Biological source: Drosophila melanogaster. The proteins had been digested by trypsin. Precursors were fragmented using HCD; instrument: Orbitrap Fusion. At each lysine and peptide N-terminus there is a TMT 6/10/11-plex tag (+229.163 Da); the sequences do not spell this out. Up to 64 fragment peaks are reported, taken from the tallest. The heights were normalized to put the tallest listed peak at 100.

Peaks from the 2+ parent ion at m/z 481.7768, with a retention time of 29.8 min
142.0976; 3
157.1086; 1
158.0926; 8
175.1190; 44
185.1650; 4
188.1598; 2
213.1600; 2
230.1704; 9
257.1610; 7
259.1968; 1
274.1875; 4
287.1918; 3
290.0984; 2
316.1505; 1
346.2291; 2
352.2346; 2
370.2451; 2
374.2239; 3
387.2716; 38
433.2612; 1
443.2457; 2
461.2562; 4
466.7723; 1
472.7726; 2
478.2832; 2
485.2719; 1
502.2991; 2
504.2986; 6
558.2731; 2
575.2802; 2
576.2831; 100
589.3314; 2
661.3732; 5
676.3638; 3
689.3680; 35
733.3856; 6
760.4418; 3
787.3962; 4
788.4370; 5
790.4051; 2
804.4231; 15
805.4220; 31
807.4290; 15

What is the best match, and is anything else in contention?
#1 GSSDLVR: 0.99

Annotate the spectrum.
b4 576.2831
y1 175.1190
y3 387.2716
b5 689.3680
tag ion 230.1704
y1-17 158.0926
y2-17 257.1610
a5 661.3732
b6 788.4370
b3 461.2562
int. LV-28 185.1650
y2 274.1875
a6 760.4418
b2 374.2239
y6 676.3638
b1 287.1918
p-18(2+) 472.7726
int. LV 213.1600
y3-17 370.2451
b4-18 558.2731
y5 589.3314
b3-18 443.2457
int. SSD 290.0984
a2 346.2291
y4 502.2991
a3 433.2612
y4-17 485.2719
a1 259.1968
y1-18 157.1086
int. SDL 316.1505